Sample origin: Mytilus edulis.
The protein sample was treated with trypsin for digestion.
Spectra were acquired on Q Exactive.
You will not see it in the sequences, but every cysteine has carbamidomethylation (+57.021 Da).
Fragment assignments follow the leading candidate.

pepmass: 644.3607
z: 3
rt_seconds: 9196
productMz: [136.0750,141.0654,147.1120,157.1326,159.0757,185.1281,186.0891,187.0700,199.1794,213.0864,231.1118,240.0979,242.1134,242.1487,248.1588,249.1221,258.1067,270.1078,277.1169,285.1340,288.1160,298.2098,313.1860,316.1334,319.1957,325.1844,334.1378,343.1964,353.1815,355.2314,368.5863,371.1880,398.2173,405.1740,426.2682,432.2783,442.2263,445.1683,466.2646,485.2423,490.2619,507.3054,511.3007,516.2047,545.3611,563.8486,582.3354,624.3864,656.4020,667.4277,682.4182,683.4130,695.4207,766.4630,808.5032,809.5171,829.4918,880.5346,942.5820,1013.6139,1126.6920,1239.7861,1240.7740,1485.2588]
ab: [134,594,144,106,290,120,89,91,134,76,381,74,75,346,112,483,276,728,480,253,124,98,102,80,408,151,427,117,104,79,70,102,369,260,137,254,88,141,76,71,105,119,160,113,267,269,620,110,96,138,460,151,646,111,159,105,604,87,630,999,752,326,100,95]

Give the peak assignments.
| m/z | ion |
|---|---|
| 147.1120 | y1 +K |
| 248.1588 | y2 +T |
| 319.1957 | y3 +A |
| 432.2783 | y4 +I |
| 545.3611 | y5 +L |
| 682.4182 | y6 +H |
| 829.4918 | y7 +F |
| 942.5820 | y8 +L |
| 1013.6139 | y9 +A |
| 507.3054 | y9^2+ |
| 1126.6920 | y10 +I |
| 563.8486 | y10^2+ |
| 1239.7861 | y11 +I |
| 159.0757 | b2 +GT |
| 288.1160 | b3 +E |
| 141.0654 | b2-18 |
| 270.1078 | b3-18 |
| 157.1326 | int AI-28 |
| 185.1281 | int AI |
| 187.0700 | int EG |
| 240.0979 | int EGA-18 |
| 242.1487 | int GAI |
| 249.1221 | int EF-28 |
| 258.1067 | int EGA |
| 277.1169 | int EF |
| 285.1340 | int FH |
| 298.2098 | int AII |
| 334.1378 | int FEG |
| 355.2314 | int GAII |
| 371.1880 | int EGAI |
| 398.2173 | int LFH |
| 405.1740 | int FEGA |
| 511.3007 | int LFHL |

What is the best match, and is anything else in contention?
1) GTEFEGAIIALFHLIATK	0.99

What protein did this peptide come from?
SEC61A (MEDL_19466, A0A8S3R770), residues 206 to 223.

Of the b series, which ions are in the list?
b2 and b3.

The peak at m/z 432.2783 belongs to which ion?
m/z 432.2783 is assigned as y4, that is, the last 4 residues (IATK), charge 1+.